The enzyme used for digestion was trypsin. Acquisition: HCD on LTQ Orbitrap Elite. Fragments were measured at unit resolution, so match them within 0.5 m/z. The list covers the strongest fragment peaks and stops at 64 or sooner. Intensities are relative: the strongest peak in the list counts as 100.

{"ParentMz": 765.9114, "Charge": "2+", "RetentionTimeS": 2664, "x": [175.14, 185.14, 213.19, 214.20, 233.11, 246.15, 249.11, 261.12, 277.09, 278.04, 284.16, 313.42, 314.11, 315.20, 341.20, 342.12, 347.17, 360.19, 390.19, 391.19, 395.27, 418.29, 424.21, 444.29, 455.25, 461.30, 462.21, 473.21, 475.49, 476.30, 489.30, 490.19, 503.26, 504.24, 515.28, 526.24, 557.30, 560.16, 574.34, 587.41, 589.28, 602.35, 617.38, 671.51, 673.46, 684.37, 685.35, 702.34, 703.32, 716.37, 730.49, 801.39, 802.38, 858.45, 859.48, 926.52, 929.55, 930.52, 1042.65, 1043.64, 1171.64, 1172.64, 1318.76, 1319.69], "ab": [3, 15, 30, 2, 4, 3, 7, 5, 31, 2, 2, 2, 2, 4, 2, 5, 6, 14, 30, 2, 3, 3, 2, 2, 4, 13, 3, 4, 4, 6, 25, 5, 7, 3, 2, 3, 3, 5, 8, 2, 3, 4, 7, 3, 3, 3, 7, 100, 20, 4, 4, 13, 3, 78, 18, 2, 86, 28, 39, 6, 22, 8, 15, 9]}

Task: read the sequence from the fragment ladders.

The precursor at m/z 765.9114 with charge 2+ has a neutral mass of 1529.808 Da.

y-ion ladder, read starting at the C-terminus, from H2O plus a proton (19.018):
y1 175.14: +156.12 = R
y2 246.15: +71.01 = A
y3 347.17: +101.02 = T
y4 476.30: +129.13 = E
y6 702.34: +226.04 = possibly E + P, or L/I + L/I (order not shown)
y7 801.39: +99.05 = V
y8 858.45: +57.06 = G
y9 929.55: +71.10 = A
y10 1042.65: +113.10 = L/I
y11 1171.64: +128.99 = E
y12 1318.76: +147.12 = F
From the last y ion up to MH+: 212.06 = possibly D + P, or L/I + V (order not shown)

b-ion series, N-terminus onward, starting at 1.007 (a proton):
b2 213.19: +212.18 = possibly D + P, or L/I + V (order not shown)
b3 360.19: +147.00 = F
b4 489.30: +129.11 = E
b5 602.35: +113.05 = L/I
b6 673.46: +71.11 = A
b7 730.49: +57.03 = G
b9 926.52: +196.03 = possibly P + V (order not shown)

Joining the ladders at b 926.52 and y 702.34: 97.04 = P
Joining the ladders at b 926.52 and y 476.30: 129.00 = E

That gives [gap 212.18]FELAGVPEETAR; these steps do not settle the rest. Each L may be isoleucine.

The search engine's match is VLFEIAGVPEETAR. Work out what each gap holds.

The gap of 212.18 is VL, calculated 212.152.
The peptide's calculated mass is 1529.809 Da.

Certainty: almost certain, 99%
Assigned peaks: 175.14 -> y1, 185.14 -> a2, 213.19 -> b2, 246.15 -> y2, 347.17 -> y3, 360.19 -> b3, 461.30 -> a4, 476.30 -> y4, 489.30 -> b4, 490.19 -> b4 isotope, 574.34 -> a5, 602.35 -> b5, 673.46 -> b6, 684.37 -> y6-H2O, 685.35 -> y6-NH3, 702.34 -> y6, 703.32 -> y6 isotope, 716.37 -> y13 2+, 730.49 -> b7, 801.39 -> y7, 802.38 -> y7 isotope, 858.45 -> y8, 859.48 -> y8 isotope, 926.52 -> b9, 929.55 -> y9, 930.52 -> y9 isotope, 1042.65 -> y10, 1043.64 -> y10 isotope, 1171.64 -> y11, 1172.64 -> y11 isotope, 1318.76 -> y12, 1319.69 -> y12 isotope